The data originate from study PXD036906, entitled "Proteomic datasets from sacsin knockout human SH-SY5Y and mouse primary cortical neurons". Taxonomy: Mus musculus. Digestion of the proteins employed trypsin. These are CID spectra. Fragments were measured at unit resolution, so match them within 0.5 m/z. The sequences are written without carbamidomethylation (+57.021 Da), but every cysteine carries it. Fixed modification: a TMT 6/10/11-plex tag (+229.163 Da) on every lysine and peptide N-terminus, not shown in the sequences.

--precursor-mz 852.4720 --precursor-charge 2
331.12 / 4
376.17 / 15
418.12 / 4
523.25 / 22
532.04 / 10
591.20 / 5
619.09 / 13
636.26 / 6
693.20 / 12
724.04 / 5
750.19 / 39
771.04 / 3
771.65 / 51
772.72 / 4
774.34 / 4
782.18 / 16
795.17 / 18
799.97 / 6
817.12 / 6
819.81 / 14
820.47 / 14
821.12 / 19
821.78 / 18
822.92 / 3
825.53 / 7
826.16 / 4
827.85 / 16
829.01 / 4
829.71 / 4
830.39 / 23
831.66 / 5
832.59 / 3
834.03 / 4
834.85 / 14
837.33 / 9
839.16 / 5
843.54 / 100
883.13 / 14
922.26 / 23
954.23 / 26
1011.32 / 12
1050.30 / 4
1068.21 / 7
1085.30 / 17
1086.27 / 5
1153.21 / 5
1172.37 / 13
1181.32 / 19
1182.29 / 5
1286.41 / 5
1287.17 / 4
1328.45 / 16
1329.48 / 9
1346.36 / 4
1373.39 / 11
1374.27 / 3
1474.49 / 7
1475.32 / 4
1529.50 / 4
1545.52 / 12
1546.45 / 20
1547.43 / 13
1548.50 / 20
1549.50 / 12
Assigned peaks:
376.17	y1
523.25	y2
636.26	y3
693.20	y4
750.19	y5
821.12	y6
922.26	y7
1085.30	y8
1172.37	y9
1286.41	y10
1373.39	y11
331.12	b1
418.12	b2
532.04	b3
619.09	b4
782.18	b5
883.13	b6
954.23	b7
1011.32	b8
1068.21	b9
1181.32	b10
1328.45	b11
1050.30	b9-H2O
843.54	precursor-H2O^2+
1086.27	y8 iso1
1182.29	b10 iso1
1329.48	b11 iso1
1374.27	y11 iso1
Best candidate: TSNSYTAGGLFK
Conf.: almost certain, 99%
Formula: C71[13C]8H124N16[15N]2O23 | Calculated mass: 1702.9296 Da | Matched intensity: 56% | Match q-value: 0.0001 | From protein: FERM domain-containing protein 4A (Frmd4a, Q8BIE6) | Position in protein: 851-862 | Organism: Mus musculus | Observed mass: 1702.929 Da | Residues whose order the peaks leave open: none